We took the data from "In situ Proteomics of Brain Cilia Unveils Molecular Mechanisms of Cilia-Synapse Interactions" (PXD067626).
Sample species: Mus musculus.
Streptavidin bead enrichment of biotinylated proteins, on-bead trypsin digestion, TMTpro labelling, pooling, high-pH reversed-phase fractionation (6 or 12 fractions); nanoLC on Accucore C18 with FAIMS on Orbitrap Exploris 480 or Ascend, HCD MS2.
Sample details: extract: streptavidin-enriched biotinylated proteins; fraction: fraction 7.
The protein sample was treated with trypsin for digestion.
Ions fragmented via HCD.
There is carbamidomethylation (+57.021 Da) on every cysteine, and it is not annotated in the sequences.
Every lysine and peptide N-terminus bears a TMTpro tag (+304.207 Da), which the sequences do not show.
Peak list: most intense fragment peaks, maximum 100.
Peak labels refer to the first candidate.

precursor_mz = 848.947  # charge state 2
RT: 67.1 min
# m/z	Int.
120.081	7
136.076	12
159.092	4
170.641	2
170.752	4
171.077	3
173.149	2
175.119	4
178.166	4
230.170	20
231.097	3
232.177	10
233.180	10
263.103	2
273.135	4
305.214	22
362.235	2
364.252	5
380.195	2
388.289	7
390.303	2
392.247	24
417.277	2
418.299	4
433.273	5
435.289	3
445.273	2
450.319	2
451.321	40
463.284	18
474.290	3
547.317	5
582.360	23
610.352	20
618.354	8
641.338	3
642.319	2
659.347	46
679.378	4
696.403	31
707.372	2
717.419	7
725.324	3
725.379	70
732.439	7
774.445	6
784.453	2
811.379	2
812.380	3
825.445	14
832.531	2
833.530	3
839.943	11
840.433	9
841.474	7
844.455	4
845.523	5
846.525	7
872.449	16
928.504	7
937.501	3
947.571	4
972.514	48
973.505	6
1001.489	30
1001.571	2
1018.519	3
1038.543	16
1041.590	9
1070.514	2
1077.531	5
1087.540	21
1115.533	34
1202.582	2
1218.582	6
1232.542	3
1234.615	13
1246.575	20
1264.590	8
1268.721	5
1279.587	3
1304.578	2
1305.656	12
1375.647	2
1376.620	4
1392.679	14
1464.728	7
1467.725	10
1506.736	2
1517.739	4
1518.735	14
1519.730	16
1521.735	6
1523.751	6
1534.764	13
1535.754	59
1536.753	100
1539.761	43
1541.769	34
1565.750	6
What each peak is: 451.32 [y1]; 582.36 [y2]; 696.40 [y3]; 825.45 [y4]; 972.51 [y5]; 1087.54 [y6]; 1234.62 [y7]; 1305.66 [y8]; 392.25 [b1]; 463.28 [b2]; 610.35 [b3]; 725.38 [b4]; 872.45 [b5]; 1001.49 [b6]; 1115.53 [b7]; 1246.58 [b8]; 679.38 [y3-NH3]; 1070.51 [y6-NH3]; 445.27 [b2-H2O]; 707.37 [b4-H2O]; 364.25 [a1]; 435.29 [a2]; 844.46 [a5]; 1218.58 [a8]; 839.94 [precursor-H2O 2+]; 840.43 [precursor-NH3 2+]; 263.10 [internal FD]; 120.08 [imm F]; 305.21 [tag ion]
Call: SAFDFENMK
Match probability: 99%
PTMs: only the fixed ones; Formula: C64[13C]14H119N13[15N]4O22S; Calculated mass: 1695.8787 Da; Share of listed intensity explained: 44%; Backbone bonds with an ion: 8 of 8; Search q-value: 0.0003; Protein's organism: Mus musculus; Observed mass: 1695.879 Da; Peptide ends: one end was not made by the enzyme; Order not shown by the fragments: none